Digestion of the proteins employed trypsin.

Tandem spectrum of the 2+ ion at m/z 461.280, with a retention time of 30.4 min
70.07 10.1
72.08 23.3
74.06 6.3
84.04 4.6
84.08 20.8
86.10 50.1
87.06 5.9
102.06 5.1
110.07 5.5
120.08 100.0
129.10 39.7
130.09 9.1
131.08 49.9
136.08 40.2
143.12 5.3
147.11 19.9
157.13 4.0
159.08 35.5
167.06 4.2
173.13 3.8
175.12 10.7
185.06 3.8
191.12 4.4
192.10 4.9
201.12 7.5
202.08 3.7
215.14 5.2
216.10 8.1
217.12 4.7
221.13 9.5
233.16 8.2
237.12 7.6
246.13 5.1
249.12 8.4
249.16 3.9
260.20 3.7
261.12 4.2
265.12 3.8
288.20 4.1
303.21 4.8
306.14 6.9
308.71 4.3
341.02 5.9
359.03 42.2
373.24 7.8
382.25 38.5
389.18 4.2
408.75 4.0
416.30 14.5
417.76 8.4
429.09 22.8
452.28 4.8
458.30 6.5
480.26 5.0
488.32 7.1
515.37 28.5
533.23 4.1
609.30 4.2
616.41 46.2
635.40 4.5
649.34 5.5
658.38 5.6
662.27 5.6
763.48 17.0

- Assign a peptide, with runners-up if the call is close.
  SAFTVIRK
Posterior probability: 0.99

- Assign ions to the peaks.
  imm F at 120.08; imm L/I at 86.10; a2 at 131.08; y5 at 616.41; y1-18 at 129.10; y6^2 at 382.25; b2 at 159.08; y4 at 515.37; imm V at 72.08; imm K-17 at 84.08; y1 at 147.11; y6 at 763.48; y3 at 416.30; internal-FT-28 at 221.13; y1-17 at 130.09; y7^2 at 417.76; internal-FT at 249.12; y6-18^2 at 373.24; internal-TV at 201.12; b3 at 306.14; imm T at 74.06; precursor-18^2 at 452.28; y2 at 303.21; y5^2 at 308.71; b4-18 at 389.18; y7-18^2 at 408.75; internal-TV-28 at 173.13

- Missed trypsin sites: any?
  1 found, after R7.

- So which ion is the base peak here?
  The peak at m/z 120.08 comes from imm F, that is, the immonium ion of phenylalanine.